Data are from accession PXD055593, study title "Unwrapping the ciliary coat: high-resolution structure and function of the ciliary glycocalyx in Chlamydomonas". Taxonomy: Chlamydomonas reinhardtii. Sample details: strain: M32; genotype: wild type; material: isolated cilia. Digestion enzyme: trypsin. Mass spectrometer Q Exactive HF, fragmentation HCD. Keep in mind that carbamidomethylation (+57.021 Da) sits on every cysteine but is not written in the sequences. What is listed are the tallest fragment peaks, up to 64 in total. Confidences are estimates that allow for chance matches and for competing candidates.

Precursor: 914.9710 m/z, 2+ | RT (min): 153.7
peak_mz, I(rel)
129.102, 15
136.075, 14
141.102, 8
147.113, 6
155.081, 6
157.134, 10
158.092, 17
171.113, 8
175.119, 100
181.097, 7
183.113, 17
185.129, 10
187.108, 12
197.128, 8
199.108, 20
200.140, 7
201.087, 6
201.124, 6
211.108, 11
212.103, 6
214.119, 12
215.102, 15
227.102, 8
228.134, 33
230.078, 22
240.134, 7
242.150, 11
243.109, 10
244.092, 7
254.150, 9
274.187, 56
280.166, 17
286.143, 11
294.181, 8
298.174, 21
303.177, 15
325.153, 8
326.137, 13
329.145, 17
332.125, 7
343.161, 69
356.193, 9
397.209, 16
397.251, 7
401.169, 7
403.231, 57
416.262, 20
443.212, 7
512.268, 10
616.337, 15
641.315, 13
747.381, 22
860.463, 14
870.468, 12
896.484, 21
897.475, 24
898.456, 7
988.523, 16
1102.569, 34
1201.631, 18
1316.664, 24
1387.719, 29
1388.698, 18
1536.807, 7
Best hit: LNDVADVNQIMAEIQR (very strong, 99%)
PTMs: none
Fragment matches: {"y1-NH3": 158.09, "int VA": 171.11, "y1": 175.12, "int DV-CO": 187.11, "a2": 200.14, "int AE": 201.09, "b2-NH3": 211.11, "int VN": 214.12, "int DV": 215.10, "b2": 228.13, "int ND": 230.08, "int QI": 242.15, "int NQ": 243.11, "y2": 303.18, "b3-H2O": 325.15, "b3-NH3": 326.14, "int NDV": 329.15, "int MAE": 332.13, "b3": 343.16, "int NQI": 356.19, "int DVAD": 401.17, "y3": 416.26, "y5": 616.34, "y6": 747.38, "y7": 860.46, "y8": 988.52, "y9": 1102.57, "y10": 1201.63, "y11": 1316.66}